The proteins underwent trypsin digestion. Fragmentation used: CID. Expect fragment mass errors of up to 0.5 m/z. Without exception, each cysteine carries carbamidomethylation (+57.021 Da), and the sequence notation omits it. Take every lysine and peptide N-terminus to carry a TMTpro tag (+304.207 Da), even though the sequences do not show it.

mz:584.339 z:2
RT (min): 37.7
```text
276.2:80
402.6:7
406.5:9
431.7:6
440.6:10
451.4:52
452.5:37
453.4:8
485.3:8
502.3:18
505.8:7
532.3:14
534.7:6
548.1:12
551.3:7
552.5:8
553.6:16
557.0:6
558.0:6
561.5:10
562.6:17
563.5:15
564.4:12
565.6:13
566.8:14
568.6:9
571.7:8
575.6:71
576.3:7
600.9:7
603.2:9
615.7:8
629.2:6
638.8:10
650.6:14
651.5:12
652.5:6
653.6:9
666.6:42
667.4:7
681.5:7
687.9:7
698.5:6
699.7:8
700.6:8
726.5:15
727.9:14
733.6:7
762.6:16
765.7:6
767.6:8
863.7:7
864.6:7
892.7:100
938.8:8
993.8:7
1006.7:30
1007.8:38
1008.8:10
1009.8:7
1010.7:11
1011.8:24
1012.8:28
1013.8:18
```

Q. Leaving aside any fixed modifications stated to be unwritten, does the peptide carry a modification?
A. No modifications to list.

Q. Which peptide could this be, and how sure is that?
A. TFLPETR - 90%

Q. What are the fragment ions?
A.
m/z 276.2: y2
m/z 406.5: b1
m/z 485.3: y4-NH3
m/z 502.3: y4
m/z 553.6: b2
m/z 575.6: prec-H2O++
m/z 615.7: y5
m/z 638.8: a3
m/z 666.6: b3
m/z 667.4: b3 iso1
m/z 762.6: y6
m/z 892.7: b5
m/z 993.8: b6

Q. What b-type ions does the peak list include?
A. b1, b2, b3, b5 and b6.

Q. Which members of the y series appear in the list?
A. y2, y4, y5 and y6.

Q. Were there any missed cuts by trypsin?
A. There are none.